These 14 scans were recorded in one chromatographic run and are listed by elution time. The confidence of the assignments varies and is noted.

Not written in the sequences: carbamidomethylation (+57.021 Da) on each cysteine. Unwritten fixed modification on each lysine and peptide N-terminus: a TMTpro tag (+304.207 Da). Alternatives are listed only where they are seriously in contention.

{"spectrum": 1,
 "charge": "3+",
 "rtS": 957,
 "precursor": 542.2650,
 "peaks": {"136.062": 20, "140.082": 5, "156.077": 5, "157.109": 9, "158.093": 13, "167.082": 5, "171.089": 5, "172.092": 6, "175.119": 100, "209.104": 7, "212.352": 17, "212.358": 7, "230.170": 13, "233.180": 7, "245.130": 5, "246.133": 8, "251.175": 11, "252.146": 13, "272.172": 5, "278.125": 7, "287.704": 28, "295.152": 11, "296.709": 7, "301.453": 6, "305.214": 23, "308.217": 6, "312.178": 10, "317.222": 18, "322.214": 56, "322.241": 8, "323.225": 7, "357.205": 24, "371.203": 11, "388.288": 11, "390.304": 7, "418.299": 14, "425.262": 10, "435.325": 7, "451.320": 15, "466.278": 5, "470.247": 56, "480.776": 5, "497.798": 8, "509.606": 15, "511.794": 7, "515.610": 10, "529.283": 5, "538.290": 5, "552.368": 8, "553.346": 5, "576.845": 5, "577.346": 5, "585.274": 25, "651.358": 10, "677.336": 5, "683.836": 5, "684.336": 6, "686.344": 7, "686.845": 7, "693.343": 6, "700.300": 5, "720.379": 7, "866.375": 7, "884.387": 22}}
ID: LRSPS(ph)N(deam)DSAHR
Confidence in the match: 40%
Other possibilities: none
Observed mass: 1623.773 Da
Annotated peaks: y_1 = 175.119, y_2 = 312.178, y_4 = 470.247, y_5 = 585.274, y_6 = 700.300, b_1 = 418.299, b_2(2+) = 287.704, y_1-H2O = 157.109, y_1-NH3 = 158.093, y_2-NH3 = 295.152, y_8-H3PO4 = 866.375, b_3-H2O(2+) = 322.214, b_7-H3PO4(2+) = 529.283, a_1 = 390.304, parent-H3PO4(3+) = 509.606, internal AH = 209.104, intact tag = 305.214

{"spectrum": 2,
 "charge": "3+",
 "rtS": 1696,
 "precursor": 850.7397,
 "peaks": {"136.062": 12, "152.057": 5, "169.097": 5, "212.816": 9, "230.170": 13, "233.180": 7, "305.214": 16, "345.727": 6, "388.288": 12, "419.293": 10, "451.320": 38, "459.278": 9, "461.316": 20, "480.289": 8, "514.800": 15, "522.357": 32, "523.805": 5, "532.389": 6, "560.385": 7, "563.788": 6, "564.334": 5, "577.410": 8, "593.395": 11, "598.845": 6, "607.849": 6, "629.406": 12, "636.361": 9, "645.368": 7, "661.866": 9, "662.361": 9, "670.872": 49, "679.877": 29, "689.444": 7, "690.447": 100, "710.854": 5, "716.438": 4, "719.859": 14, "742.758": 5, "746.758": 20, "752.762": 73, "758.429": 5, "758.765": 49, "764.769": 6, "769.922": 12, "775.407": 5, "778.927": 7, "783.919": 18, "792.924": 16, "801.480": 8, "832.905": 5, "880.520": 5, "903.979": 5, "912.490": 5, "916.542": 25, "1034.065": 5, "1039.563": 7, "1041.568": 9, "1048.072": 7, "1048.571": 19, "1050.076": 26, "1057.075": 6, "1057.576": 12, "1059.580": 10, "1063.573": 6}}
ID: RVS(ph)SSRS(ph)VSGS(ph)PEPAAK
Confidence in the match: 15%
Other possibilities: RVSS(ph)SRS(ph)VSGS(ph)PEPAAK, 15%; RVS(ph)SSRSVS(ph)GS(ph)PEPAAK, 10%; RVSSS(ph)RS(ph)VSGS(ph)PEPAAK, 10%
Observed mass: 2549.197 Da
Annotated peaks under the best match: y_1 = 451.320, y_2 = 522.357, y_3 = 593.395, y_4 = 690.447, y_4(2+) = 345.727, y_6 = 916.542, b_1 = 461.316, b_2 = 560.385, y_5-H2O = 801.480, b_3-H3PO4 = 629.406, b_4-H3PO4 = 716.438, b_6-H3PO4(2+) = 480.289, b_7-H3PO4(2+) = 563.788, a_2 = 532.389, intact tag = 305.214

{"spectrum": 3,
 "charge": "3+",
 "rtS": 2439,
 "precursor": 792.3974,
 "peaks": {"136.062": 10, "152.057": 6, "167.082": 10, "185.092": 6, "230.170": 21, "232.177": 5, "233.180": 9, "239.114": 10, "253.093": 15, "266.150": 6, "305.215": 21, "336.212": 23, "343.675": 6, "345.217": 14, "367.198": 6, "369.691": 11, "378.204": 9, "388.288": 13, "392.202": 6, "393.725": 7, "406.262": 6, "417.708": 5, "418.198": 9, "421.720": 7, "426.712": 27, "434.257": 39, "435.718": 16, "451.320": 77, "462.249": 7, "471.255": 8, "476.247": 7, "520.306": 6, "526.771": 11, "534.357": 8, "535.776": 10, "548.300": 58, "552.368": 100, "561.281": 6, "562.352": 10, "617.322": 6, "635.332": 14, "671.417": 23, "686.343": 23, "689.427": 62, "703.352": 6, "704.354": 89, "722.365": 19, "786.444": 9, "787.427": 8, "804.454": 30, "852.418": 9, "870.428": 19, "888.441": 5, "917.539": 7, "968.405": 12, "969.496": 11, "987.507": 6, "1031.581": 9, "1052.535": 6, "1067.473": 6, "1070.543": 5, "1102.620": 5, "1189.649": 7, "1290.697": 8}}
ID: ENSS(ph)PSVTSANLDHTK
Confidence in the match: 65%
Other possibilities: ENSSPS(ph)VTSANLDHTK, 30%
Observed mass: 2374.170 Da
Annotated peaks under the best match: y_1 = 451.320, y_2 = 552.368, y_3 = 689.427, y_3(2+) = 345.217, y_4 = 804.454, y_5 = 917.539, y_6 = 1031.581, y_7 = 1102.620, y_8 = 1189.649, y_9 = 1290.697, y_12(2+) = 787.427, b_1 = 434.257, b_2 = 548.300, b_3 = 635.332, y_2-H2O = 534.357, y_3-H2O = 671.417, y_3-H2O(2+) = 336.212, y_4-H2O = 786.444, y_4-H2O(2+) = 393.725, b_3-H2O = 617.322, b_4-H3PO4 = 704.354, b_6-H3PO4 = 888.441, b_6-H2O = 968.405, b_7-H3PO4 = 987.507, b_7-H2O = 1067.473, a_1 = 406.262, a_2 = 520.306, internal PS-H2O = 167.082, internal PS = 185.092, internal HT = 239.114, internal DH = 253.093, intact tag = 305.215

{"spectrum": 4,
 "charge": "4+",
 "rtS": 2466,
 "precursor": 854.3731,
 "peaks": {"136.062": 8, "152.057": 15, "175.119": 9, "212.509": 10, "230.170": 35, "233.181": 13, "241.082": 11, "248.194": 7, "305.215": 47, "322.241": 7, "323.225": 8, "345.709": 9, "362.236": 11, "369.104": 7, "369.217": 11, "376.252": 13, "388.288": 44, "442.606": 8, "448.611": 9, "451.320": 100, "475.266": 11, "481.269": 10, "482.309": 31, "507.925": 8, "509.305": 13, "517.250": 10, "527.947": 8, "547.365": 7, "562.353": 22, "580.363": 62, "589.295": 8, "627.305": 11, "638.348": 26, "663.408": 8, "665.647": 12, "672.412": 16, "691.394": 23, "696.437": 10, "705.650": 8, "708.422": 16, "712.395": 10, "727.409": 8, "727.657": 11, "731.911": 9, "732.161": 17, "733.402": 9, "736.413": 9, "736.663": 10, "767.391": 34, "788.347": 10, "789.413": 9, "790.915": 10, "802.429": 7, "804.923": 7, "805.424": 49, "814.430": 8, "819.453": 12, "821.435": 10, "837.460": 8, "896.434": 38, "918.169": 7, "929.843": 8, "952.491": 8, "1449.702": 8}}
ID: GFEEEHKDSDDDS(ph)S(ph)DDEQEK at M+1
Confidence in the match: 40%
Other possibilities: GFEEEHKDS(ph)DDDS(ph)SDDEQEK at M+1, 30%; GFEEEHKDS(ph)DDDSS(ph)DDEQEK at M+1, 20%
Observed mass: 3413.463 Da (M+1 peak)
Annotated peaks under the best match: y_1 = 451.320, y_2 = 580.363, y_3 = 708.422, y_4 = 837.460, y_5 = 952.491, b_1 = 362.236, b_2 = 509.305, b_3 = 638.348, b_4 = 767.391, b_5 = 896.434, b_6(2+) = 517.250, b_7(2+) = 733.402, b_8(2+) = 790.915, y_2-H2O = 562.353, y_3-NH3 = 691.394, y_3-H2O(2+) = 345.709, y_4-H2O = 819.453, intact tag = 305.215

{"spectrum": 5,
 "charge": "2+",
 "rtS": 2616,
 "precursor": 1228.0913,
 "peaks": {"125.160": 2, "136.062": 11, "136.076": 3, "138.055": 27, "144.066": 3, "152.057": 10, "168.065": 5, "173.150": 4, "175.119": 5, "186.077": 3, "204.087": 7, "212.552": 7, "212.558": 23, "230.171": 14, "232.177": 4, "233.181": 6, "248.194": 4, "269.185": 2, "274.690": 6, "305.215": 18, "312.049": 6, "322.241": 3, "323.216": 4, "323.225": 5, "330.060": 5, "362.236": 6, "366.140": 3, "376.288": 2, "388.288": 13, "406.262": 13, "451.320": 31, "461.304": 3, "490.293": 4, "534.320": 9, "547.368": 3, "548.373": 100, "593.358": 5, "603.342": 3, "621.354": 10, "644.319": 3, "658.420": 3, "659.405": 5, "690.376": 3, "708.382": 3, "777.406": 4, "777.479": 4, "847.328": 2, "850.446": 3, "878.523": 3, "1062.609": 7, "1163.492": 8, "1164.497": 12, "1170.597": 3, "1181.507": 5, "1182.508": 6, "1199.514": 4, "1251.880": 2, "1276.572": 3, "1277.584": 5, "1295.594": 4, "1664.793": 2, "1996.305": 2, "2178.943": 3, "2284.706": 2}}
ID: TQSSS(ph)CEDLPSTTQPK at M+1
Confidence in the match: 90%
Other possibilities: none
Theoretical neutral mass: 2453.1642 Da
Observed mass: 2454.168 Da (M+1 peak)
Annotated peaks: y_1 = 451.320, y_2 = 548.373, y_4 = 777.479, y_5 = 878.523, y_7 = 1062.609, b_1 = 406.262, b_2 = 534.320, b_3 = 621.354, b_4 = 708.382, y_3-H2O = 658.420, y_3-NH3 = 659.405, b_3-H2O = 603.342, b_4-H2O = 690.376, b_5-H3PO4 = 777.406, b_8-H3PO4 = 1181.507, a_3 = 593.358, intact tag = 305.215, b_8-H3PO4 13C = 1182.508

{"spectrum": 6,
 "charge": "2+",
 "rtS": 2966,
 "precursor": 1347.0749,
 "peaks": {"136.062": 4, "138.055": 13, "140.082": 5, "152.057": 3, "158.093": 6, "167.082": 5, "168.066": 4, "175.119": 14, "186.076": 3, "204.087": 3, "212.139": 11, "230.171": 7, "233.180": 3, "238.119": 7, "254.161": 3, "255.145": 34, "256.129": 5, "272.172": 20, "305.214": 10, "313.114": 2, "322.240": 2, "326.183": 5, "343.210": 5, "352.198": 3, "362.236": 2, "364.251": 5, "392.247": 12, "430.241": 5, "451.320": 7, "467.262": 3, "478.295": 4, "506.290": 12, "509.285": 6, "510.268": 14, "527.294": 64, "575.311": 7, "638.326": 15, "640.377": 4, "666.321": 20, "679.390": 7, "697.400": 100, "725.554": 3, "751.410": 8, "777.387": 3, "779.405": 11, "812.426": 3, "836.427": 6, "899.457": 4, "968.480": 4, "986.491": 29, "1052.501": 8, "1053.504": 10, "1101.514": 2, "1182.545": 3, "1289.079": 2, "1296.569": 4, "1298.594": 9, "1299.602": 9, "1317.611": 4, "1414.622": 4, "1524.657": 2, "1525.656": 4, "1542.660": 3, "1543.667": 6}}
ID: SNCLGTDEDS(ph)QDSSDGIPSAPR at M+1
Confidence in the match: 98%
Other possibilities: none
Theoretical neutral mass: 2691.1292 Da
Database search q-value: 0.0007
Observed mass: 2692.135 Da (M+1 peak)
Annotated peaks: y_1 = 175.119, y_2 = 272.172, y_3 = 343.210, y_4 = 430.241, y_5 = 527.294, y_6 = 640.377, y_7 = 697.400, y_8 = 812.426, y_9 = 899.457, y_10 = 986.491, y_11 = 1101.514, b_1 = 392.247, b_2 = 506.290, b_3 = 666.321, b_4 = 779.405, b_5 = 836.427, b_7 = 1052.501, b_9 = 1296.569, y_1-NH3 = 158.093, y_2-H2O = 254.161, y_2-NH3 = 255.145, y_3-NH3 = 326.183, y_5-H2O = 509.285, y_5-NH3 = 510.268, y_7-H2O = 679.390, y_10-H2O = 968.480, y_13-H3PO4 = 1298.594, y_15-H3PO4 = 1542.660, a_1 = 364.251, a_2 = 478.295, a_3 = 638.326, a_4 = 751.410, internal PSA-H2O = 238.119, internal PSA = 256.129, intact tag = 305.214, b_7 13C = 1053.504, y_13-H3PO4 13C = 1299.602, y_15-H3PO4 13C = 1543.667

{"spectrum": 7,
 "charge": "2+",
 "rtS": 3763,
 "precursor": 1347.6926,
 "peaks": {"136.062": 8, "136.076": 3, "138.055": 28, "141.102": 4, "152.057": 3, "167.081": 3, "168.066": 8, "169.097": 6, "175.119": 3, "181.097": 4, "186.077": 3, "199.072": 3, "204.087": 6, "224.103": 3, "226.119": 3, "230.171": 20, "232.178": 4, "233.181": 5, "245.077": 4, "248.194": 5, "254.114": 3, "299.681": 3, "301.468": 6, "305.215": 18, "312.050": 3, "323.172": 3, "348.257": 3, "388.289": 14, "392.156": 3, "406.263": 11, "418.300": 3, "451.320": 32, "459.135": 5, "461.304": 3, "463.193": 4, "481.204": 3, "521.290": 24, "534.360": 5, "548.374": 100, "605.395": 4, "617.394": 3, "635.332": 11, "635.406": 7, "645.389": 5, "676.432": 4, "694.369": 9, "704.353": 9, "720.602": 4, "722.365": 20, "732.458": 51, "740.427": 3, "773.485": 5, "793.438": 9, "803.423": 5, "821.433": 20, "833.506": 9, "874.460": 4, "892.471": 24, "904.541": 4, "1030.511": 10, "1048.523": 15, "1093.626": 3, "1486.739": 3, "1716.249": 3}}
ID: TDNSVASS(ph)PSSAISTATPSPK at M+1
Confidence in the match: 45%
Other possibilities: TDNSVAS(ph)SPSSAISTATPSPK at M+1, 20%; TDNSVASSPSSAIS(ph)TATPSPK at M+1, 10%; TDNSVASSPSSAIST(ph)ATPSPK at M+1, 5%
Observed mass: 2693.371 Da (M+1 peak)
Annotated peaks under the best match: y_1 = 451.320, y_2 = 548.374, y_3 = 635.406, y_4 = 732.458, y_5 = 833.506, y_6 = 904.541, b_1 = 406.263, b_2 = 521.290, b_3 = 635.332, b_4 = 722.365, b_5 = 821.433, b_6 = 892.471, y_3-H2O = 617.394, b_4-H2O = 704.353, b_5-H2O = 803.423, b_6-H2O = 874.460, b_8-H3PO4 = 1048.523, a_4 = 694.369, a_5 = 793.438, intact tag = 305.215

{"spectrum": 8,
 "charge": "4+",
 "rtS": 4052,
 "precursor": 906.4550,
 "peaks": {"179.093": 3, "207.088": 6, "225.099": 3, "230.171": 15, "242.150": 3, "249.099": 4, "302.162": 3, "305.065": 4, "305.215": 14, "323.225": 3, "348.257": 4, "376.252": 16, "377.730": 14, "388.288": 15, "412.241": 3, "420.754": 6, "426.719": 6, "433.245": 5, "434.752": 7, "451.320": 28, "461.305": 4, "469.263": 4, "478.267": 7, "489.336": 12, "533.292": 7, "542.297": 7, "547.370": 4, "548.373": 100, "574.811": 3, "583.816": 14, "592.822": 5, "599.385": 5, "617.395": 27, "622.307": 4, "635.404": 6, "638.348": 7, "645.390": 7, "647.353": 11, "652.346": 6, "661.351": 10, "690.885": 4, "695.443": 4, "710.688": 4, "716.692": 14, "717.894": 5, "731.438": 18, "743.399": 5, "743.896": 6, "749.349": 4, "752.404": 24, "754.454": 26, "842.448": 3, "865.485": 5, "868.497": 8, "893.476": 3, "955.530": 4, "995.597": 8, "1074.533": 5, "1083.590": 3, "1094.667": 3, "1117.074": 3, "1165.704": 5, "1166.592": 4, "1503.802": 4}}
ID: AIQNHSQTHLS(ph)PTTCQGIAVLQHS(ph)PK at M+1
Confidence in the match: 95%
Other possibilities: none
Theoretical neutral mass: 3620.7821 Da
Observed mass: 3621.791 Da (M+1 peak)
Annotated peaks: y_1 = 451.320, y_2 = 548.373, y_4(2+) = 426.719, b_1 = 376.252, b_2 = 489.336, b_3 = 617.395, b_4 = 731.438, b_5 = 868.497, b_5(2+) = 434.752, b_6 = 955.530, b_6(2+) = 478.267, b_7 = 1083.590, b_7(2+) = 542.297, b_8(2+) = 592.822, b_9(2+) = 661.351, b_10(2+) = 717.894, b_17(3+) = 749.349, y_4-H3PO4 = 754.454, y_4-H3PO4(2+) = 377.730, y_6-H3PO4 = 995.597, y_7-H3PO4 = 1094.667, y_8-H3PO4 = 1165.704, b_3-H2O = 599.385, b_6-H2O(2+) = 469.263, b_7-H2O(2+) = 533.292, b_8-H2O(2+) = 583.816, b_9-H2O(2+) = 652.346, b_11-H3PO4 = 1503.802, b_11-H3PO4(2+) = 752.404, b_17-H3PO4(2+) = 1074.533, b_19-H3PO4(2+) = 1166.592, a_1 = 348.257, internal HS-H2O = 207.088, internal HS = 225.099, internal IQ = 242.150, internal HS(ph) = 305.065, intact tag = 305.215

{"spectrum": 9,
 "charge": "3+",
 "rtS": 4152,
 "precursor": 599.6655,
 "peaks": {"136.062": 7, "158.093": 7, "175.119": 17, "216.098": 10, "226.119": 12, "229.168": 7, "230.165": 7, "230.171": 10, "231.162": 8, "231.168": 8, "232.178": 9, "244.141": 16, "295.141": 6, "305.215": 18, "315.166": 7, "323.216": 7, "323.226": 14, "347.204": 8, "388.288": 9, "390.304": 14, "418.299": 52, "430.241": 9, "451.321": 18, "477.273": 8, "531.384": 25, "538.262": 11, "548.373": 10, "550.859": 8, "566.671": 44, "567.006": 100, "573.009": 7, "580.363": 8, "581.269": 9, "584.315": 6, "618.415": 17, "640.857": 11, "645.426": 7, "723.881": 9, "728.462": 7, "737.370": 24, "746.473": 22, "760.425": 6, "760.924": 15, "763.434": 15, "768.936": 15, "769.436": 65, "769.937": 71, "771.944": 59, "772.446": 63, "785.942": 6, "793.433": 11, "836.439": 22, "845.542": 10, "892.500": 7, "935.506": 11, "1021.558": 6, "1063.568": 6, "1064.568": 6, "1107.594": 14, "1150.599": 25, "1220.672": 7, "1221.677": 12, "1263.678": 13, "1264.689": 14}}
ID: LLSQVVRPQES(ph)R at M+1
Confidence in the match: 99%
Other possibilities: none
Theoretical neutral mass: 1794.9678 Da
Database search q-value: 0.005
Observed mass: 1795.975 Da (M+1 peak)
Annotated peaks: y_1 = 175.119, b_1 = 418.299, b_2 = 531.384, b_3 = 618.415, b_4 = 746.473, b_5 = 845.542, b_7(2+) = 550.859, y_1-NH3 = 158.093, y_2-H3PO4 = 244.141, y_9-NH3(2+) = 581.269, y_10-H3PO4(2+) = 584.315, y_11-H3PO4(2+) = 640.857, b_4-H2O = 728.462, a_1 = 390.304, parent-H3PO4(3+) = 566.671, internal SQV = 315.166, intact tag = 305.215, parent-H3PO4(3+) 13C = 567.006

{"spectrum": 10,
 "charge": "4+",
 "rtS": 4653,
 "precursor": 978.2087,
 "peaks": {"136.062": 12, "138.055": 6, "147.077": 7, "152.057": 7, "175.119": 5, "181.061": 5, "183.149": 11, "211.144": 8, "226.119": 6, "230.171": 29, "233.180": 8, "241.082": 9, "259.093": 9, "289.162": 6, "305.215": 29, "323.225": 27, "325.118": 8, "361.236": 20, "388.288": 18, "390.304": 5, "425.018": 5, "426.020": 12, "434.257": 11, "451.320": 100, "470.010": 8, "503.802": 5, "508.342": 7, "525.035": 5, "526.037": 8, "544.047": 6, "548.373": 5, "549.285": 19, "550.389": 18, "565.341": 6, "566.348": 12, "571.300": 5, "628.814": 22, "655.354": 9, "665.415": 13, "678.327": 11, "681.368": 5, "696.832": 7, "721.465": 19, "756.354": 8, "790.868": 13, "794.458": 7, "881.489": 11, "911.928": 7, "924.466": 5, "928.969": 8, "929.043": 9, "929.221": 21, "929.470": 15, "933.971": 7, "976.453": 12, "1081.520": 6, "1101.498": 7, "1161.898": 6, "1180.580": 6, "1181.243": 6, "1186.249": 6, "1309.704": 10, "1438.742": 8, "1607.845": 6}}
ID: EDEIRGHDEGS(ph)S(ph)LEEPLIESSEVADNRK at M+1
Confidence in the match: 90%
Other possibilities: none
Theoretical neutral mass: 3907.8011 Da
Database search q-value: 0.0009
Observed mass: 3908.806 Da (M+1 peak)
Annotated peaks: y_1 = 451.320, y_3 = 721.465, y_3(2+) = 361.236, y_6(2+) = 503.802, y_9 = 1309.704, y_9(2+) = 655.354, y_10 = 1438.742, y_13(2+) = 881.489, b_1 = 434.257, b_2 = 549.285, b_3 = 678.327, b_7(2+) = 571.300, b_8(2+) = 628.814, b_11-H3PO4(2+) = 756.354, intact tag = 305.215

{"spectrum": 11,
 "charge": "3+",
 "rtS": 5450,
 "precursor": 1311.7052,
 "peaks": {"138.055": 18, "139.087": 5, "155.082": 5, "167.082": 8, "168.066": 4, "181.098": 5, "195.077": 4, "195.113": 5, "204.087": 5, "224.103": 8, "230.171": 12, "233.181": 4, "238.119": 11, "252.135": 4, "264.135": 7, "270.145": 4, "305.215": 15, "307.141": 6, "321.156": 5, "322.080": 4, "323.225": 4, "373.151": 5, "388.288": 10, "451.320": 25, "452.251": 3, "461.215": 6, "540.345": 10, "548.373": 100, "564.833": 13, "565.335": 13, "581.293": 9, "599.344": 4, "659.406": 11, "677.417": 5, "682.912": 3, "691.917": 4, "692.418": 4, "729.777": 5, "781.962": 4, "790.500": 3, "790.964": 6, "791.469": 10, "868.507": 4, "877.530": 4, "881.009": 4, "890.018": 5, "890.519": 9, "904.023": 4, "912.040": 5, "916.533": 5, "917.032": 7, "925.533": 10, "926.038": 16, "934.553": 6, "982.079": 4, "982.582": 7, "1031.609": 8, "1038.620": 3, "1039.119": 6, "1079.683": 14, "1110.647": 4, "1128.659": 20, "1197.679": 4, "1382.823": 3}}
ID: RKADTTTPTPTAILAPGS(ph)PAS(ph)PPGSLEPK at M+2
Confidence in the match: 98%
Other possibilities: none
Theoretical neutral mass: 3930.0726 Da
Observed mass: 3932.094 Da (M+2 peak)
Annotated peaks: y_1 = 451.320, y_2 = 548.373, y_3 = 677.417, y_4 = 790.500, y_5 = 877.530, y_6 = 934.553, y_7 = 1031.609, y_8 = 1128.659, y_8(2+) = 564.833, b_4 = 1079.683, b_4(2+) = 540.345, b_7 = 1382.823, b_7(2+) = 691.917, b_9(2+) = 790.964, b_11(2+) = 890.018, b_12(2+) = 925.533, b_13(2+) = 982.079, b_14(2+) = 1038.620, y_3-H2O = 659.406, y_8-H2O = 1110.647, y_9-H3PO4 = 1197.679, y_9-H3PO4(2+) = 599.344, b_7-H2O(2+) = 682.912, b_9-H2O(2+) = 781.962, b_11-H2O(2+) = 881.009, internal PG = 155.082, internal PP = 195.113, internal PPG = 252.135, internal PTA = 270.145, internal PGS(ph) = 322.080, internal PPGSL = 452.251, internal PPGSLE = 581.293, intact tag = 305.215, y_8(2+) 13C = 565.335, b_7(2+) 13C = 692.418, b_9(2+) 13C = 791.469, b_11(2+) 13C = 890.519, b_12(2+) 13C = 926.038, b_13(2+) 13C = 982.582, b_14(2+) 13C = 1039.119

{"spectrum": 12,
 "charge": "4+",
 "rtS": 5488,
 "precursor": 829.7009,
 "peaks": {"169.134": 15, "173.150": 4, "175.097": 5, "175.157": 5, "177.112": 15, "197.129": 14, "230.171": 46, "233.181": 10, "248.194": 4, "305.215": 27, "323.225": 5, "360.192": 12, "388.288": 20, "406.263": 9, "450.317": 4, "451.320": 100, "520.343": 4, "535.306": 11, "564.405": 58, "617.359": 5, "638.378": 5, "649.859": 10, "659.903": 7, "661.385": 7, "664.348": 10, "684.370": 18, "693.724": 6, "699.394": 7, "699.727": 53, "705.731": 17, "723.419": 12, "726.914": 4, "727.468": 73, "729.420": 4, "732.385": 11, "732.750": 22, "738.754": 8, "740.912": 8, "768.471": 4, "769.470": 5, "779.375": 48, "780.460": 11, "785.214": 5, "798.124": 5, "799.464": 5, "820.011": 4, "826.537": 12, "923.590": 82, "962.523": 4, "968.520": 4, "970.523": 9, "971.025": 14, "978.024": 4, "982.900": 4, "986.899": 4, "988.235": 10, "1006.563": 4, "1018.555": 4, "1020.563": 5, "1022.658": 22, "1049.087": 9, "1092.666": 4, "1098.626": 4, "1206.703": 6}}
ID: TEEDSKS(ph)IKS(ph)DVPVYLK at M+1
Confidence in the match: 95%
Other possibilities: TEEDS(ph)KSIKS(ph)DVPVYLK at M+1, 5%
Theoretical neutral mass: 3313.7606 Da
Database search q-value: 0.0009
Observed mass: 3314.774 Da (M+1 peak)
Annotated peaks under the best match: y_1 = 451.320, y_2 = 564.405, y_3 = 727.468, y_4 = 826.537, y_5 = 923.590, y_6 = 1022.658, y_10(3+) = 617.359, b_1 = 406.263, b_2 = 535.306, b_3 = 664.348, b_4 = 779.375, b_6(2+) = 649.859, y_8-H3PO4 = 1206.703, y_9-H3PO4(2+) = 820.011, b_7-H3PO4(2+) = 684.370, b_8-H3PO4(2+) = 740.912, internal VP-CO = 169.134, internal VP = 197.129, internal PVY = 360.192, internal SK = 520.343, intact tag = 305.215

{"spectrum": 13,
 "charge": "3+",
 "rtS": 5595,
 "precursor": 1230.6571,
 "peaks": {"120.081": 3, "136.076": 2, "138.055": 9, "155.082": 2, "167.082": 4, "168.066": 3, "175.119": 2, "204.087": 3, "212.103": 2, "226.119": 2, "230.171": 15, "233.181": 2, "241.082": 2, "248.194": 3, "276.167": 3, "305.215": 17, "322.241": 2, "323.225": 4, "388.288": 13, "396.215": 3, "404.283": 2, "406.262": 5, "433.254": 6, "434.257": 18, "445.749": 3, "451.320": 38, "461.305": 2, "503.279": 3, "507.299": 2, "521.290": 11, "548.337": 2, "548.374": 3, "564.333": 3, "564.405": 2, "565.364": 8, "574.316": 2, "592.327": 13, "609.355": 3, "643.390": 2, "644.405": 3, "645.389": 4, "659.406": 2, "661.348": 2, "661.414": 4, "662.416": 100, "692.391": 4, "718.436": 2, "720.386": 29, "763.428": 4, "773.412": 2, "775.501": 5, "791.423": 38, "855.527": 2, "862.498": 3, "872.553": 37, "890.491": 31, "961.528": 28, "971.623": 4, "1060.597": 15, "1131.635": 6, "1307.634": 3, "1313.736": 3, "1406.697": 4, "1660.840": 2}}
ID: ESAQAVAVALS(ph)PKESSEDTEVPLPNK at M+1
Confidence in the match: 50%
Other possibilities: ESAQAVAVALSPKESSEDT(ph)EVPLPNK at M+1, 15%; ESAQAVAVALSPKES(ph)SEDTEVPLPNK at M+1, 15%; ESAQAVAVALSPKESS(ph)EDTEVPLPNK at M+1, 15%
Observed mass: 3688.949 Da (M+1 peak)
Annotated peaks under the best match: y_1 = 451.320, y_2 = 565.364, y_3 = 662.416, y_4 = 775.501, y_5 = 872.553, y_6 = 971.623, b_1 = 434.257, b_2 = 521.290, b_3 = 592.327, b_4 = 720.386, b_5 = 791.423, b_6 = 890.491, b_7 = 961.528, b_8 = 1060.597, b_9 = 1131.635, y_2-NH3 = 548.337, y_3-H2O = 644.405, y_3-NH3 = 645.389, y_5-NH3 = 855.527, b_2-H2O = 503.279, b_3-H2O = 574.316, b_5-H2O = 773.412, b_11-H3PO4 = 1313.736, a_1 = 406.262, a_3 = 564.333, a_4 = 692.391, a_5 = 763.428, a_6 = 862.498, internal PN = 212.103, internal PKE = 659.406, intact tag = 305.215

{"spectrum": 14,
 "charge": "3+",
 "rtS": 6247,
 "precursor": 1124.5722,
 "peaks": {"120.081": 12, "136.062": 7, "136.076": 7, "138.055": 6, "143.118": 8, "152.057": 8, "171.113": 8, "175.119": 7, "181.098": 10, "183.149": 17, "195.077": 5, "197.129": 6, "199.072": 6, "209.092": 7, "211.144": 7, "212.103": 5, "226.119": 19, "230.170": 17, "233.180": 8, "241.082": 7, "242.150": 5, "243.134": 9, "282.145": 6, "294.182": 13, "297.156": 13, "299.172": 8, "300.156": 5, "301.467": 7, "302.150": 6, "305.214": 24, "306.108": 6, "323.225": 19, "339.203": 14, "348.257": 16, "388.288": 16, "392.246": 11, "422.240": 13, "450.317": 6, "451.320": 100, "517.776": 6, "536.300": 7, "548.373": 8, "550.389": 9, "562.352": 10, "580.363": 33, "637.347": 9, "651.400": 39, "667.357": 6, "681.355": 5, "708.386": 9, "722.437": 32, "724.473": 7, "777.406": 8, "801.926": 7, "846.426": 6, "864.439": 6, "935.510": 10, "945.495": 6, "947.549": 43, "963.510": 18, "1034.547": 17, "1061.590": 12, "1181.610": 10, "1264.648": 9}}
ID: SSGTAS(ph)SVAFT(ph)PLQGLEIVNPQAAEK at M+1
Confidence in the match: 60%
Other possibilities: SSGTASS(ph)VAFT(ph)PLQGLEIVNPQAAEK at M+1, 35%
Observed mass: 3370.695 Da (M+1 peak)
Annotated peaks under the best match: y_1 = 451.320, y_2 = 580.363, y_3 = 651.400, y_4 = 722.437, y_6 = 947.549, y_7 = 1061.590, b_1 = 392.246, b_3 = 536.300, b_4 = 637.347, b_5 = 708.386, y_2-H2O = 562.352, b_6-H3PO4 = 777.406, b_7-H3PO4 = 864.439, b_8-H3PO4 = 963.510, b_9-H3PO4 = 1034.547, b_10-H3PO4 = 1181.610, internal VA-CO = 143.118, internal VA = 171.113, internal PL-CO = 183.149, internal PL = 211.144, internal NP = 212.103, internal PQ = 226.119, internal LQ = 242.150, internal LE = 243.134, internal GLE-H2O = 282.145, internal PQA = 297.156, internal LQG = 299.172, internal GLE = 300.156, internal PLQ = 339.203, imm F = 120.081, intact tag = 305.214

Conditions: Sample from Mus musculus. Cells were lysed, digested, desalted and labelled with TMT16, then pooled. The pool was separated by high-pH HPLC into 40 fractions concatenated to 20. Phosphopeptides were enriched with TiO2 and analysed on a Q Exactive HF. Experimental condition: run type: fraction series; material: leukemia cells from xenograft; health: CRLF2-rearranged Ph-like B-cell acute lymphoblastic leukemia; treatment: ruxolitinib in vivo; extract: TiO2 phosphopeptide enrichment; mixed channels: ruxolitinib 0, 3, 7, 28, 56 days in two xenograft models; fraction: 8. Enzyme: trypsin. Peptides were fragmented with HCD and the spectra were recorded on Q Exactive HF.